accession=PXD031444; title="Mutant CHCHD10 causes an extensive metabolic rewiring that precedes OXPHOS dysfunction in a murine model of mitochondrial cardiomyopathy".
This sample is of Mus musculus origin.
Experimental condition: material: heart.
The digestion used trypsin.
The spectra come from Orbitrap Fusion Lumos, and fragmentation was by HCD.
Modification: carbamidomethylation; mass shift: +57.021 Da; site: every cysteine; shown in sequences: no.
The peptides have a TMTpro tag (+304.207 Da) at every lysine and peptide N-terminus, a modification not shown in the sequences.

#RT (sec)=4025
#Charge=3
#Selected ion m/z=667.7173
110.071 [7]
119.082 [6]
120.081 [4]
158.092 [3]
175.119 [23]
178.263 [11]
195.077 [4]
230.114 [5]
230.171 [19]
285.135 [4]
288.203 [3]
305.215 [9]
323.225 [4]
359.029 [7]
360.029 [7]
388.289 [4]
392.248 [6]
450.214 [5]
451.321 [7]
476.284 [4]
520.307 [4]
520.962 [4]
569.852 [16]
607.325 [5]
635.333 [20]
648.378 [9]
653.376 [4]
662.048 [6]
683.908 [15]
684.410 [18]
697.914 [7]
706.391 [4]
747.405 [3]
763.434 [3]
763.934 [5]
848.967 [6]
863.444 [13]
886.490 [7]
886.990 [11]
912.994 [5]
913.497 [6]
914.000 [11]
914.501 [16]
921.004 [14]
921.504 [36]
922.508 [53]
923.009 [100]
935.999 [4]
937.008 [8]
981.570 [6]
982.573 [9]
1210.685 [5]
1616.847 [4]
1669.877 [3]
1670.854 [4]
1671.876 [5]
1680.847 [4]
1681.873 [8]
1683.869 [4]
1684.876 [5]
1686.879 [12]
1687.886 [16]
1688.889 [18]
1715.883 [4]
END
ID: SQDLDKVMSTLR
Confidence in the match: 99%
Modified residues: only the fixed ones | Theoretical neutral mass: 2000.1222 Da | Cleavages seen: 9 of 11 | Measured neutral mass: 2000.130 Da
Labelled peaks:
y1 +R: 175.119
y2 +L: 288.203
y4 +ST: 476.284
y5 +M: 607.325
y6 +V: 706.391
y7++ +K: 569.852
y9++ +LD: 683.908
b1 +S: 392.248
b2 +Q: 520.307
b3 +D: 635.333
b5 +LD: 863.444
b6++ +K: 648.378
b7++ +V: 697.914
b8++ +M: 763.434
y1-NH3: 158.092
b10-NH3++: 848.967
whole tag: 305.215
y9++ isotope: 684.410
b8++ isotope: 763.934